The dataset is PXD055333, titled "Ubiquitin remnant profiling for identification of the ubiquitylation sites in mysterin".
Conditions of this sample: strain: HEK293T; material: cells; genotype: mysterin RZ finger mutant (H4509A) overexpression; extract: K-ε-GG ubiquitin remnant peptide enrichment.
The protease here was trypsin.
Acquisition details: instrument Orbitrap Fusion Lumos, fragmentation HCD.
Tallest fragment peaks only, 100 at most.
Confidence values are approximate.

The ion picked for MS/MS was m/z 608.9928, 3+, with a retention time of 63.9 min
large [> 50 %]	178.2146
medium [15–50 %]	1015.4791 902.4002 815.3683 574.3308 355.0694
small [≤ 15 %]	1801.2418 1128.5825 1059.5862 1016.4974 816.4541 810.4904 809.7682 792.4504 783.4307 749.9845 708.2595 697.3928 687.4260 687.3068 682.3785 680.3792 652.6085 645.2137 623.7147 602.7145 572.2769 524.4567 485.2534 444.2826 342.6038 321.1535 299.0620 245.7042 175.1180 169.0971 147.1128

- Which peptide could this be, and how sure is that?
  QK(+114.04)QVVILSQDSFYR 0.99

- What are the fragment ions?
  175.1180 [y1], 321.1535 [y2-17], 485.2534 [y3], 572.2769 [y4], 680.3792 [b5-17], 687.3068 [y5], 697.3928 [b5], 810.4904 [b6], 815.3683 [y6], 902.4002 [y7], 1015.4791 [y8], 1128.5825 [y9]

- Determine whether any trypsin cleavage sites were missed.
  Count: 0.

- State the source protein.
  Uridine-cytidine kinase 2 (UCK2, Q9BZX2), residues 53 to 66.